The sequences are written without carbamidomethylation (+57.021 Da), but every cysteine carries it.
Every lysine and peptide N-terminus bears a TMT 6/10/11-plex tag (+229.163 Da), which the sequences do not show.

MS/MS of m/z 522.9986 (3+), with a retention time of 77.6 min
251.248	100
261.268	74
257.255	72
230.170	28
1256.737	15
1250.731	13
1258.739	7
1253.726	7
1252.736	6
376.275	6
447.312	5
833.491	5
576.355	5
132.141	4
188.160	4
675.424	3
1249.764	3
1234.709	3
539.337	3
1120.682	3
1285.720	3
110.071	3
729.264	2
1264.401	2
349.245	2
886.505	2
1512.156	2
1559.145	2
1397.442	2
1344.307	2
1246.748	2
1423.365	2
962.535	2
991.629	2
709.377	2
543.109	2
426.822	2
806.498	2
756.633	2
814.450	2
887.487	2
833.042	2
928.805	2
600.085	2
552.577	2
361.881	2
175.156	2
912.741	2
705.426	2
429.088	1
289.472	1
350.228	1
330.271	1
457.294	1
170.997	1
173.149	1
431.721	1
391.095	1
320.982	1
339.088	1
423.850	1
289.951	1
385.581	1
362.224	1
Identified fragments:
  230.17 whole tag
  376.28 y1
  447.31 y2
  833.49 y6
  576.36 y3
  675.42 y4
  1120.68 b6
  349.25 a1
  991.63 b5
Possible sequences: {"FKGTVEAK": "high"}
PTMs: only the fixed ones
Molecular formula: C64[13C]12H126N13[15N]3O18
Calculated monoisotopic mass: 1565.9750 Da
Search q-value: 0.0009
Observed mass: 1565.974 Da

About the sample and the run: organism=Mytilus galloprovincialis. Conditions of this sample: run type: fraction series; material: gills; mixed conditions: control, solvent control (acetone) and TDCPP 10 µg/L at 7 and 28 days; extract: high pH reversed-phase peptide fraction; fraction: fraction 6. The digesting enzyme was trypsin. Acquisition instrument: LTQ Orbitrap Elite.